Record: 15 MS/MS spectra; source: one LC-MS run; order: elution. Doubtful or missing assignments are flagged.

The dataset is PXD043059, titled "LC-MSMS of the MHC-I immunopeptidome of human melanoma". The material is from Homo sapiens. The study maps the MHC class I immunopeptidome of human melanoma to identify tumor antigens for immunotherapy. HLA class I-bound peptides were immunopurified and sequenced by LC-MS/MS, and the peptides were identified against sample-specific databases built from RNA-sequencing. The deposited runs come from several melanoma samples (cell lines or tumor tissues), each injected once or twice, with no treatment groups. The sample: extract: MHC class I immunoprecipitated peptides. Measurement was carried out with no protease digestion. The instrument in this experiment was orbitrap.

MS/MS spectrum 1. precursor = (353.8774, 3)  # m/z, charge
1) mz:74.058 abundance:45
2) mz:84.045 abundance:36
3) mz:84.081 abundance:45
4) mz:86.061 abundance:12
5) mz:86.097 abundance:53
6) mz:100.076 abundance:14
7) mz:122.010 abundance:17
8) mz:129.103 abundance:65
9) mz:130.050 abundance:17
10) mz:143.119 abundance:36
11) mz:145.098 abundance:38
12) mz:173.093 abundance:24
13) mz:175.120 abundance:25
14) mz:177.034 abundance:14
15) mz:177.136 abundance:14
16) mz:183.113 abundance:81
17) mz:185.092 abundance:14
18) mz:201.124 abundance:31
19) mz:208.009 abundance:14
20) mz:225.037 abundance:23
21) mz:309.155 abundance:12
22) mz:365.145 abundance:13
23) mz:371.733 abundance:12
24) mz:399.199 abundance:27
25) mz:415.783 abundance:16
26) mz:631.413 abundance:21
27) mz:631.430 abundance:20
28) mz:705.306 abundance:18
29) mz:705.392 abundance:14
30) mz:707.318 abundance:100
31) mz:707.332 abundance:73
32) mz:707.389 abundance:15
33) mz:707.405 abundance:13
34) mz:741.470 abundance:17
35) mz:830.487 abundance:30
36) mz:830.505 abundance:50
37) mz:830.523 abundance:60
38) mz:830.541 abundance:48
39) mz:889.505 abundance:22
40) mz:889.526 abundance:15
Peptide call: unknown

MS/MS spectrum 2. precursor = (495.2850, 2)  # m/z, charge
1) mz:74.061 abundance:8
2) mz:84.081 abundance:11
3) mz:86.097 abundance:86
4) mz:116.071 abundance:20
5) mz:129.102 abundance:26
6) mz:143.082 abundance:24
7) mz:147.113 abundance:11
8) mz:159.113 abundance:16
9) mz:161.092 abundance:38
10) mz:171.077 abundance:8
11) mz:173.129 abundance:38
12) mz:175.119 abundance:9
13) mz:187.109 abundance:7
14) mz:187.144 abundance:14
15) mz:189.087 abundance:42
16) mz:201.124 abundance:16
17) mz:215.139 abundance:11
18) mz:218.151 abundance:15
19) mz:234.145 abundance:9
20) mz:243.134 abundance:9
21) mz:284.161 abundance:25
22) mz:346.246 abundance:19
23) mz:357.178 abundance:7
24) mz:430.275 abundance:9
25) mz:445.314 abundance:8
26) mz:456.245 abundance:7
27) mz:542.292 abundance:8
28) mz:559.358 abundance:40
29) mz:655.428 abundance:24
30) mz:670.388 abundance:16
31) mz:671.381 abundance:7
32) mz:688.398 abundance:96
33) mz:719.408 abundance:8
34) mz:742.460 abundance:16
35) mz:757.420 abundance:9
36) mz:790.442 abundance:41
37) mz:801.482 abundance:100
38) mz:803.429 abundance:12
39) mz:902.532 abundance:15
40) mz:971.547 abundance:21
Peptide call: TSLDQVKKA
How sure: high
Calculated mass: 988.5553 Da
Annotation: 218.151 -> y2 +KA, 346.246 -> y3 +K, 445.314 -> y4 +V, 688.398 -> y6 +DQ, 801.482 -> y7 +L, 189.087 -> b2 +TS, 201.124 -> y2-NH3, 670.388 -> y6-H2O, 171.077 -> b2-H2O, 284.161 -> b3-H2O, 74.061 -> a1, 161.092 -> a2, 357.178 -> internal-LDQ, 456.245 -> internal-LDQV, 84.081 -> imm. K-NH3, 86.097 -> imm. L/I

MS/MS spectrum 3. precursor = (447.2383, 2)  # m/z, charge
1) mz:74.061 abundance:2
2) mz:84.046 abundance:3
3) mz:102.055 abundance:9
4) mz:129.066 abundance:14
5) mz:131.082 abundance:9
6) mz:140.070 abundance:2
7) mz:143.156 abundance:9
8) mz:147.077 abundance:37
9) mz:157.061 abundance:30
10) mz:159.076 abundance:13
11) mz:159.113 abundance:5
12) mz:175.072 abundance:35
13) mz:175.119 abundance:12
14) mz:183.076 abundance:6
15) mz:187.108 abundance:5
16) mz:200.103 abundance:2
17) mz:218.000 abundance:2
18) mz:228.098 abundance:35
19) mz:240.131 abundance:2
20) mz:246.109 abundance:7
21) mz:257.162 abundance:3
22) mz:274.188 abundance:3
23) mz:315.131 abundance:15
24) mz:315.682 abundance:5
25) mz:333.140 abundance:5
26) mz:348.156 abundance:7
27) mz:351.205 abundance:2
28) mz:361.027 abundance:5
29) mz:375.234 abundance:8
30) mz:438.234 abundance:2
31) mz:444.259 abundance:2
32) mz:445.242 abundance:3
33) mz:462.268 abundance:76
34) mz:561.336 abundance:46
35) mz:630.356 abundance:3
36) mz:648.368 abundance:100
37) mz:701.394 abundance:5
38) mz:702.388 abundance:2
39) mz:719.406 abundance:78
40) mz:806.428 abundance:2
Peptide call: SSASVSTVR
How sure: very high
Calculated mass: 892.4614 Da
Annotation: 175.119 -> y1 +R, 274.188 -> y2 +V, 375.234 -> y3 +T, 462.268 -> y4 +S, 561.336 -> y5 +V, 648.368 -> y6 +S, 719.406 -> y7 +A, 175.072 -> b2 +SS, 246.109 -> b3 +A, 333.140 -> b4 +S, 257.162 -> y2-NH3, 444.259 -> y4-H2O, 445.242 -> y4-NH3, 630.356 -> y6-H2O, 315.682 -> y6-H2O++, 701.394 -> y7-H2O, 351.205 -> y7-H2O++, 157.061 -> b2-H2O, 228.098 -> b3-H2O, 315.131 -> b4-H2O, 147.077 -> a2, 438.234 -> precursor-H2O++, 131.082 -> internal-SA-CO, 159.076 -> internal-SA, 159.113 -> internal-SV-CO, 187.108 -> internal-SV, 74.061 -> imm. T

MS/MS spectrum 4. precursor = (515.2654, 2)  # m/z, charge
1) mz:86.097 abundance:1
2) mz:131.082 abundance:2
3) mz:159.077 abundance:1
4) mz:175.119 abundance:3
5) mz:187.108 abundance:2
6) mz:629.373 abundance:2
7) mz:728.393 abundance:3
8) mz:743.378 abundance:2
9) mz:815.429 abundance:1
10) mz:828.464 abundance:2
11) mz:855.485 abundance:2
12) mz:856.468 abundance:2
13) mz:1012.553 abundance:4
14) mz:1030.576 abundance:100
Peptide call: DVSPDLDIR
How sure: high
Calculated mass: 1028.5138 Da
Annotation: 175.119 -> y1 +R, 728.393 -> y6, 815.429 -> y7 +S, 187.108 -> a2, 86.097 -> imm. L/I

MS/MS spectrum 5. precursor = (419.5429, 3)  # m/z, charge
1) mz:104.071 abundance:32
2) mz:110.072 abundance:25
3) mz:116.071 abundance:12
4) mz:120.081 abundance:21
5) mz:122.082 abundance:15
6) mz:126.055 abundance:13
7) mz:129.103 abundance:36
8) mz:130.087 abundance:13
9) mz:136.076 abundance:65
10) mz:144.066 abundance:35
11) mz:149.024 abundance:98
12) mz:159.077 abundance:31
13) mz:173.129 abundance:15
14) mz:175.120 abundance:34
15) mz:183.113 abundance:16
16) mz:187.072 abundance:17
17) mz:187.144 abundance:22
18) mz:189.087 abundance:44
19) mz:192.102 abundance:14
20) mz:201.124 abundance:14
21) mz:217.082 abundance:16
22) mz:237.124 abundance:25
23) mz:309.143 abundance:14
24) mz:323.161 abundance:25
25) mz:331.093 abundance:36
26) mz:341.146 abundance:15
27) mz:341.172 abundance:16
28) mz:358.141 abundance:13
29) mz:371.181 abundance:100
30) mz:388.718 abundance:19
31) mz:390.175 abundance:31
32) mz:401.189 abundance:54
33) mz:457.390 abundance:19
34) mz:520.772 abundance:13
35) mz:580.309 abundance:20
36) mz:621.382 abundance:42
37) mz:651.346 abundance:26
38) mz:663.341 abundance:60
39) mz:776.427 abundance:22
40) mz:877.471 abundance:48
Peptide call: none found

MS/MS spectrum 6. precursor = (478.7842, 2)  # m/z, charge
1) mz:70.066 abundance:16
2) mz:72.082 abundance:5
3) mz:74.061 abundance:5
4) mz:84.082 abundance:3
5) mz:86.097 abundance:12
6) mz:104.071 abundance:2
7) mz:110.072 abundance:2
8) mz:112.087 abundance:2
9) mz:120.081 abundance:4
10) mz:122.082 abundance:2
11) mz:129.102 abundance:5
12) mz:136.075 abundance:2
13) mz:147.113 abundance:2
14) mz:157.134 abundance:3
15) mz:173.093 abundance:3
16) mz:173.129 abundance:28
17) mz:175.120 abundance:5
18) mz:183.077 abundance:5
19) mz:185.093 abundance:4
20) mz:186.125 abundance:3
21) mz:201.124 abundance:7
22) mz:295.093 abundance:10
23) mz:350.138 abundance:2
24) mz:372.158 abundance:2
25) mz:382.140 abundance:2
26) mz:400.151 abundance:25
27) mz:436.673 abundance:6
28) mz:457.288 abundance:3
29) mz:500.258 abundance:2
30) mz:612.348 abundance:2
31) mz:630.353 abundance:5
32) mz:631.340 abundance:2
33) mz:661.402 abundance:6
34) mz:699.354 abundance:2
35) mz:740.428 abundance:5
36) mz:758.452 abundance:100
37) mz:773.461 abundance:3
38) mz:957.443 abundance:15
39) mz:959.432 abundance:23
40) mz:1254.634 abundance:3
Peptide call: unknown

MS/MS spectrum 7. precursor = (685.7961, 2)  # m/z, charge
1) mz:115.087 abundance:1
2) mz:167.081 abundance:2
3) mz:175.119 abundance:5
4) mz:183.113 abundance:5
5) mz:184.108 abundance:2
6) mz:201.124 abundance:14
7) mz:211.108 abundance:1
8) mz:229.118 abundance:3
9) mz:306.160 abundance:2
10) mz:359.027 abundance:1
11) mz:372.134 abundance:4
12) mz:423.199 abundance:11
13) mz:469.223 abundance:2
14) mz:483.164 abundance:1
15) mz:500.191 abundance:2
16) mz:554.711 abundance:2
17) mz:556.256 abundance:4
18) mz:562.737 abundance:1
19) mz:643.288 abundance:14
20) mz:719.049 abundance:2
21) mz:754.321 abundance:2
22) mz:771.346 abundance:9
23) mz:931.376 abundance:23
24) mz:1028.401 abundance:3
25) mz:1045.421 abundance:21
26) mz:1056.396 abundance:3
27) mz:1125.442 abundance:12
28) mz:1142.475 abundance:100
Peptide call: unidentified

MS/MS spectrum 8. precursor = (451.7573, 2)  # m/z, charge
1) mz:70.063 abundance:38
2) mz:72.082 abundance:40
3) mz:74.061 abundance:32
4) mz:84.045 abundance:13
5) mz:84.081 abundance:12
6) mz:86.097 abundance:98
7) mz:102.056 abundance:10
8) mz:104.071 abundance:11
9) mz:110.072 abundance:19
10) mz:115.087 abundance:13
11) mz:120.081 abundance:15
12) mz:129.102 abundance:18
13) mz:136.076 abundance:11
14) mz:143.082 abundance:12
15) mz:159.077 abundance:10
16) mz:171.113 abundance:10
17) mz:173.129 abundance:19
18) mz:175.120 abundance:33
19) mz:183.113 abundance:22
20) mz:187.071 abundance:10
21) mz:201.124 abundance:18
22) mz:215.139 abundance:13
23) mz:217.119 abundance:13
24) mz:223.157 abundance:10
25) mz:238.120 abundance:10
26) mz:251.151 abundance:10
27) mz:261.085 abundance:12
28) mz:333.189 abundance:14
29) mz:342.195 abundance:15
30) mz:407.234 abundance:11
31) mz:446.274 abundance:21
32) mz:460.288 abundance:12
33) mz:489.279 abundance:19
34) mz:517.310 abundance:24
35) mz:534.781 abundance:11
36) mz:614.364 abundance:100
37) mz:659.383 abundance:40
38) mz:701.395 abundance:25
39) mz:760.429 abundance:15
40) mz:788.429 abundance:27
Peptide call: AATGLNISR
How sure: moderate
Annotation: 175.120 -> y1 +R, 489.279 -> y4 +NIS, 659.383 -> y6 +GL, 760.429 -> y7 +T, 143.082 -> b2 +AA, 407.234 -> y8-H2O++, 115.087 -> a2, 74.061 -> imm. T, 86.097 -> imm. L/I

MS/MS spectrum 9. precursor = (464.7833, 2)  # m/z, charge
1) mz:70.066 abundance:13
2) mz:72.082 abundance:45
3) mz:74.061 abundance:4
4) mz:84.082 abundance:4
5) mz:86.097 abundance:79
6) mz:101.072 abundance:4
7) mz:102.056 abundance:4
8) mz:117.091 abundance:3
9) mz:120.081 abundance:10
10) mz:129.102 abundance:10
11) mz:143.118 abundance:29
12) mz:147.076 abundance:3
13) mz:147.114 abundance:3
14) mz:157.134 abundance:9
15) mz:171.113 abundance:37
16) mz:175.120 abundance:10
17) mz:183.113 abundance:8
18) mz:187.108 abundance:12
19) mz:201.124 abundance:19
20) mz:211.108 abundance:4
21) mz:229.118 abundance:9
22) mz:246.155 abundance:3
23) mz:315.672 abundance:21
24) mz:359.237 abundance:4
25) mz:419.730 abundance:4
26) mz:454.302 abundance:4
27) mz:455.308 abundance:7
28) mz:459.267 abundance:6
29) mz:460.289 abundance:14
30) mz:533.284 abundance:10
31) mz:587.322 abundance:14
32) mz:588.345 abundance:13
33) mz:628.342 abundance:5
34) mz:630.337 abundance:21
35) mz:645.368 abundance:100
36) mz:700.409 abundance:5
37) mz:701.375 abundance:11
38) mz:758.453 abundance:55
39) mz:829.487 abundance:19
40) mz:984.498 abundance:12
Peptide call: VAIGQTLAR
How sure: very high
Calculated mass: 927.5502 Da
Annotation: 175.120 -> y1 +R, 246.155 -> y2 +A, 359.237 -> y3 +L, 460.289 -> y4 +T, 588.345 -> y5 +Q, 645.368 -> y6 +G, 758.453 -> y7 +I, 829.487 -> y8 +A, 171.113 -> b2 +VA, 628.342 -> y6-NH3, 143.118 -> a2, 72.082 -> imm. V, 74.061 -> imm. T, 86.097 -> imm. L/I, 101.072 -> imm. Q

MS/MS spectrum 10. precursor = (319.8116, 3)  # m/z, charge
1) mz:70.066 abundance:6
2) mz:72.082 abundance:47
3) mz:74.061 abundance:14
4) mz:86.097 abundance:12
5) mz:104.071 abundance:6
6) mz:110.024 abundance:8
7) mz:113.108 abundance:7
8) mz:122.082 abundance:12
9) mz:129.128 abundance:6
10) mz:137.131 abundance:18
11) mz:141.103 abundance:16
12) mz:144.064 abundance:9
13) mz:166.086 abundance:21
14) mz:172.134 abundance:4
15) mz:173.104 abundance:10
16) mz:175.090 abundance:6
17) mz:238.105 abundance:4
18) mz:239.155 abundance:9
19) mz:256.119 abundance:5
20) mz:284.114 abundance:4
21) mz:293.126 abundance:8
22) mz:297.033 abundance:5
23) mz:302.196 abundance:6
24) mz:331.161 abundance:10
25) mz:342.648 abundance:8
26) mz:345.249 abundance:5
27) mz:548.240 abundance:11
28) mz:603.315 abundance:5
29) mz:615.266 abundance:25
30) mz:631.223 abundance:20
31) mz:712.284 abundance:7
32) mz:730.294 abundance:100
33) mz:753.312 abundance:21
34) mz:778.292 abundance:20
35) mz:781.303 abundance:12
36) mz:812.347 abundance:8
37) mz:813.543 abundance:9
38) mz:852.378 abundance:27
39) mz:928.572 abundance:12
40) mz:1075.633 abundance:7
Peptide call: no confident match

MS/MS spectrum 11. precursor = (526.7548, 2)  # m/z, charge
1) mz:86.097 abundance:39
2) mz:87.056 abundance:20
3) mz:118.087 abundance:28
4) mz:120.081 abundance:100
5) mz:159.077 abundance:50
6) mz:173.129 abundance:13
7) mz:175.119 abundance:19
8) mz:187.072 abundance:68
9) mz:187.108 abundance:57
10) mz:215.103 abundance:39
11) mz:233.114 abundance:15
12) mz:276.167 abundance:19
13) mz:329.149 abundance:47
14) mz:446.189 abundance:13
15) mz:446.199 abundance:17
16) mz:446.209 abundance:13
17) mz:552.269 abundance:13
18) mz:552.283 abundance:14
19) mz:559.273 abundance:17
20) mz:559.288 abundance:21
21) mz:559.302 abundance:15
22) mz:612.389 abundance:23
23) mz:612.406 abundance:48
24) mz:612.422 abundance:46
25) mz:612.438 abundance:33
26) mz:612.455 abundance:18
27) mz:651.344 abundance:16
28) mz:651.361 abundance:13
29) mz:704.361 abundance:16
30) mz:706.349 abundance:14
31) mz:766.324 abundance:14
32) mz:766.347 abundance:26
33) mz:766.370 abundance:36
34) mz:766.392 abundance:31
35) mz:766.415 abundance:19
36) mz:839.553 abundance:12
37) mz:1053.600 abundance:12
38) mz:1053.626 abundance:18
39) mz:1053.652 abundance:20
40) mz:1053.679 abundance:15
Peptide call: SRSDIFNDV
How sure: high
Calculated mass: 1051.4934 Da
Annotation: 118.087 -> y1 +V, 233.114 -> y2 +D, 446.199 -> b4, 559.288 -> b5 +I, 706.349 -> b6 +F, 215.103 -> y2-H2O, 329.149 -> y3-H2O, 86.097 -> imm. L/I, 87.056 -> imm. N, 120.081 -> imm. F

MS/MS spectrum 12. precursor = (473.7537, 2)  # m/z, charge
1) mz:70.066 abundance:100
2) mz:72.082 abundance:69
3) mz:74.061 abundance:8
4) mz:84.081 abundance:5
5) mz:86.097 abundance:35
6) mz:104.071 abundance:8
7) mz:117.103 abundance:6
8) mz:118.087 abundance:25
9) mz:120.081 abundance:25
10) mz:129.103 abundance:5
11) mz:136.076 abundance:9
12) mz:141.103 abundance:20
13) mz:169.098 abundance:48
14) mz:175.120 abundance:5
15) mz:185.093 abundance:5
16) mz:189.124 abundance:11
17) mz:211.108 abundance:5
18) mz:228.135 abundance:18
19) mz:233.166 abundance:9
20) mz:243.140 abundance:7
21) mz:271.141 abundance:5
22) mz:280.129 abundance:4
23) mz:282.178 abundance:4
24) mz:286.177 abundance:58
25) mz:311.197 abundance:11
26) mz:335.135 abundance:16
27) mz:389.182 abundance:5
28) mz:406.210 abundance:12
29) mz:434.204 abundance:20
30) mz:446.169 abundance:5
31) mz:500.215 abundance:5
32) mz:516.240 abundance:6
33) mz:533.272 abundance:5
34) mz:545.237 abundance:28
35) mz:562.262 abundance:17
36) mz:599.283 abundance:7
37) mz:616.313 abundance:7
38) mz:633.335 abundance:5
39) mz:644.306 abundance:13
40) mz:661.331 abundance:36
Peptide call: VQYGNVPAV
How sure: high
Calculated mass: 945.4920 Da
Annotation: 118.087 -> y1 +V, 189.124 -> y2 +A, 286.177 -> y3 +P, 228.135 -> b2 +VQ, 562.262 -> b5 +YGN, 661.331 -> b6 +V, 211.108 -> b2-NH3, 545.237 -> b5-NH3, 644.306 -> b6-NH3, 633.335 -> a6, 141.103 -> internal-PA-CO, 169.098 -> internal-PA, 271.141 -> internal-GNV, 335.135 -> internal-YGN, 434.204 -> internal-YGNV, 70.066 -> imm. P, 72.082 -> imm. V, 136.076 -> imm. Y

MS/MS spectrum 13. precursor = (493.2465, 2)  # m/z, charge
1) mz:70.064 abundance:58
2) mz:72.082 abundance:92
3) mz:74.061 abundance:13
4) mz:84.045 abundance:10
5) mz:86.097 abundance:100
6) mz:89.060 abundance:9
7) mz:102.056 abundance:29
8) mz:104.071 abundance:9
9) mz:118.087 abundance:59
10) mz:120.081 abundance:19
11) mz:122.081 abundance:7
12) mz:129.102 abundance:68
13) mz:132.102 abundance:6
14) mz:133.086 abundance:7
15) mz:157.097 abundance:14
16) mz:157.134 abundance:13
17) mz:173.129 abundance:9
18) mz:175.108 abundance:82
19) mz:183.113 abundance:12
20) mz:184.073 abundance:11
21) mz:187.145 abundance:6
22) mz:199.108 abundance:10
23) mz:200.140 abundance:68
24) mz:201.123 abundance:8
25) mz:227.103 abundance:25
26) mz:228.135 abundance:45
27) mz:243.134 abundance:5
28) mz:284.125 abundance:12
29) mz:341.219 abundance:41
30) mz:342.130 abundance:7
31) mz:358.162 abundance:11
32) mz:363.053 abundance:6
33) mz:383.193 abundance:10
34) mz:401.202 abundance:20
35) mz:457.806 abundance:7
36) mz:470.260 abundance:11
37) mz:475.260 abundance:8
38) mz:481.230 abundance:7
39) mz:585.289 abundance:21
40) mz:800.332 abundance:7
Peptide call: NLLEDPEGV
How sure: high
Calculated mass: 984.4764 Da
Annotation: 118.087 -> y1 +V, 175.108 -> y2 +G, 401.202 -> y4 +PE, 228.135 -> b2 +NL, 341.219 -> b3 +L, 470.260 -> b4 +E, 585.289 -> b5 +D, 157.097 -> y2-H2O, 383.193 -> y4-H2O, 200.140 -> a2, 199.108 -> internal-PE-CO, 227.103 -> internal-PE, 243.134 -> internal-LE, 284.125 -> internal-PEG, 342.130 -> internal-EDP, 358.162 -> internal-LED, 70.064 -> imm. P, 72.082 -> imm. V, 84.045 -> imm. E-H2O, 86.097 -> imm. L/I, 102.056 -> imm. E

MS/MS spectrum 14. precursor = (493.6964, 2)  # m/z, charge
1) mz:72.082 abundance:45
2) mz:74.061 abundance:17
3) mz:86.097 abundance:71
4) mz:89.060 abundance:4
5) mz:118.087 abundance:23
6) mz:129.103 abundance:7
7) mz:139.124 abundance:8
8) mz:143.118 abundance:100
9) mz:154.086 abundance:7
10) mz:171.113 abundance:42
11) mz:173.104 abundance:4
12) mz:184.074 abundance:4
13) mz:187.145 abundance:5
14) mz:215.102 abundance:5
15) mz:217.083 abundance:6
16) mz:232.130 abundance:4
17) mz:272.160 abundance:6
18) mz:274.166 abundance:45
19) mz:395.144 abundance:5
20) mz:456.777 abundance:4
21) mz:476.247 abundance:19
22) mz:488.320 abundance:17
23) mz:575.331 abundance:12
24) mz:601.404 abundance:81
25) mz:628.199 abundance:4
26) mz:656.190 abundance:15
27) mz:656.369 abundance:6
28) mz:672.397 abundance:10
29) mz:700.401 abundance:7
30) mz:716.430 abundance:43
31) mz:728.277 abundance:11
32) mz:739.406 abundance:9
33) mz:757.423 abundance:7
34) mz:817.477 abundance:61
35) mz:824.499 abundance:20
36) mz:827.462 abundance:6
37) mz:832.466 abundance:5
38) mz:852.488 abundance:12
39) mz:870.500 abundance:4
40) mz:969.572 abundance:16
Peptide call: no confident match

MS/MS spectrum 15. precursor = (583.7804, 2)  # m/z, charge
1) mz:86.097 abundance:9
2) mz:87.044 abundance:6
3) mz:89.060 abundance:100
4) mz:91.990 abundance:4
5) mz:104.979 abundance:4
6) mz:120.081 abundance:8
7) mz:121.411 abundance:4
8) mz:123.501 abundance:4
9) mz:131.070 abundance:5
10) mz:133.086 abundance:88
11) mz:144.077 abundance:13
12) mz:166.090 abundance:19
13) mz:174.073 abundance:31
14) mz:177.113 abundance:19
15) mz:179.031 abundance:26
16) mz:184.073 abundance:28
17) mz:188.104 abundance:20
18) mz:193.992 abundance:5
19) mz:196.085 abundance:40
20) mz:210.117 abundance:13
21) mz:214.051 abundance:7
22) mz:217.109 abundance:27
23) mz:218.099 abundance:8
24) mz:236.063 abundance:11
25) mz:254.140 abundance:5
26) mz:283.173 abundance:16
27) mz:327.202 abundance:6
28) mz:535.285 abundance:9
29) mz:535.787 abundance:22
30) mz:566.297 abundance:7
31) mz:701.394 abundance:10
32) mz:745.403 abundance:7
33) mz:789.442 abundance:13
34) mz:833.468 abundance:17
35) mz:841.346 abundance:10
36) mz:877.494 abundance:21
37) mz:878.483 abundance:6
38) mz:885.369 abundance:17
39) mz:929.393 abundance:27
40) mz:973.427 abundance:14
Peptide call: no confident match